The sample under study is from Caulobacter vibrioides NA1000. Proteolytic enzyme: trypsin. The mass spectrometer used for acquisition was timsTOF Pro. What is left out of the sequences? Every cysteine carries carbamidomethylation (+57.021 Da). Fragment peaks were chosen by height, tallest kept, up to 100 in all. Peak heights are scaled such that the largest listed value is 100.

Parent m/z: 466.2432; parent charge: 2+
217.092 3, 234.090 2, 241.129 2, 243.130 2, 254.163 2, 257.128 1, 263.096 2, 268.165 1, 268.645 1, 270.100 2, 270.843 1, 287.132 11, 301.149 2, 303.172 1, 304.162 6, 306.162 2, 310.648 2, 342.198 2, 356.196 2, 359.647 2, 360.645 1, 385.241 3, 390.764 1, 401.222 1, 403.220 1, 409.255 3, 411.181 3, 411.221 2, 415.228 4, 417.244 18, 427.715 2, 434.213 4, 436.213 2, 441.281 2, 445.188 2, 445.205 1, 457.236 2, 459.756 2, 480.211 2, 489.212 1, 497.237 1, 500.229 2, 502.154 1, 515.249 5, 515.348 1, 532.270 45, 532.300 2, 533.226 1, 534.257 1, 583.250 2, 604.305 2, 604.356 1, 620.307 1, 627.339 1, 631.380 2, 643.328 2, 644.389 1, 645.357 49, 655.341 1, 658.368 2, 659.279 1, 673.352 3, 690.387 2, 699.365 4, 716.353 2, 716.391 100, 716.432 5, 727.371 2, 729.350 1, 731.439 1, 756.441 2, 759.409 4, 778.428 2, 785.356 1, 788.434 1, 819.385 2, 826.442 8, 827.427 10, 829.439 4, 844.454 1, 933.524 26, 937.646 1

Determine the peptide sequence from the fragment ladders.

The uncharged mass of the precursor at m/z 466.2432 (2+) is 930.472 Da.

y ions read from the C-terminal end; the starting point is water plus a proton (19.018):
y2 304.162: +285.144 = a mass that would fit E + R, or V + W
y3 417.244: +113.082 = L/I
y4 532.270: +115.026 = D
y5 645.357: +113.087 = L/I
y6 716.391: +71.034 = A
y7 844.454: +128.063 = Q
Interval from the last y ion to the full peptide (MH+): 87.03 = S

b ions in order from the N-terminus, measured from a proton (1.007):
b? 287.132: +286.125 = an unresolved gap
b? 515.249: +228.117 = a mass that would fit D + L/I, or E + V
Step from the last b ion to MH+ less water: 398.22 = an unresolved gap

So far the sequence reads SQALDL[gap 285.144], with masses in place of the unread parts. Leu and Ile weigh the same, so both are written L.

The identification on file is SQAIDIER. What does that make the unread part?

The gap of 285.144 is ER, calculated 285.144.
Total: 930.477 Da calculated, 930.472 Da from the precursor.

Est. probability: 0.99
Identified fragments: 287.13 is b3, 304.16 is y2, 417.24 is y3, 457.24 is precursor-H2O++, 497.24 is b5-H2O, 515.25 is b5, 532.27 is y4, 627.34 is y5-H2O, 645.36 is y5, 699.37 is y6-NH3, 716.39 is y6, 826.44 is y7-H2O, 827.43 is y7-NH3, 844.45 is y7